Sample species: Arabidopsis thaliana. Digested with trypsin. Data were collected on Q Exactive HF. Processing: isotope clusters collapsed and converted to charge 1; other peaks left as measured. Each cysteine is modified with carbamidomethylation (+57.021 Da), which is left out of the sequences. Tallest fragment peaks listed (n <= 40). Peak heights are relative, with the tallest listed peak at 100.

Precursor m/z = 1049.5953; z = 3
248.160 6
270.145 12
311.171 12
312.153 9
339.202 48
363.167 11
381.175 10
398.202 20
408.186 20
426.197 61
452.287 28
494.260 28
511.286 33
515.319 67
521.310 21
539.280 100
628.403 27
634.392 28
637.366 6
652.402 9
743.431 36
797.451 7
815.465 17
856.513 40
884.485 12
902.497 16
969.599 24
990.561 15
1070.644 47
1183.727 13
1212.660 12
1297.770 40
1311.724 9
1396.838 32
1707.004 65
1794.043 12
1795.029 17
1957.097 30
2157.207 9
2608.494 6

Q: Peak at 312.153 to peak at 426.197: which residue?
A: It works out to 114.044, which fits asparagine (N) (residue mass 114.043).

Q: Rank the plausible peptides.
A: (-17.03)-QISNIPIQLSIYSPNVVNLTLIDLPGLTK
Posterior probability: 0.99

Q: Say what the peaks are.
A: 539.280 -> b5; 515.319 -> y5; 1707.004 -> y16; 426.197 -> b4; 339.202 -> internal PIQ; 1070.644 -> y10; 856.513 -> y8; 1297.770 -> y12; 743.431 -> y7; 511.286 -> a5; 1396.838 -> y13; 1957.097 -> y18; 452.287 -> internal IPIQ; 628.403 -> y6; 969.599 -> y9; 398.202 -> a4; 408.186 -> b4-18; 990.561 -> b9; 1183.727 -> y11; 1794.043 -> y17; 311.171 -> internal PNV; 312.153 -> b3; 2157.207 -> y20; 652.402 -> internal PIQLSI; 2608.494 -> y24; 248.160 -> y2; 637.366 -> internal PNVVNL

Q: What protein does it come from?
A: Phragmoplastin DRP1C (DRP1C, Q8LF21), residues 121 to 149.

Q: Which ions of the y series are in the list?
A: y2, y5, y6, y7, y8, y9, y10, y11, y12, y13, y16, y17, y18, y20 and y24.

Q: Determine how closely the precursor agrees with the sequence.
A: m/z calculated: 1049.5952. Resulting error: +0.1 ppm.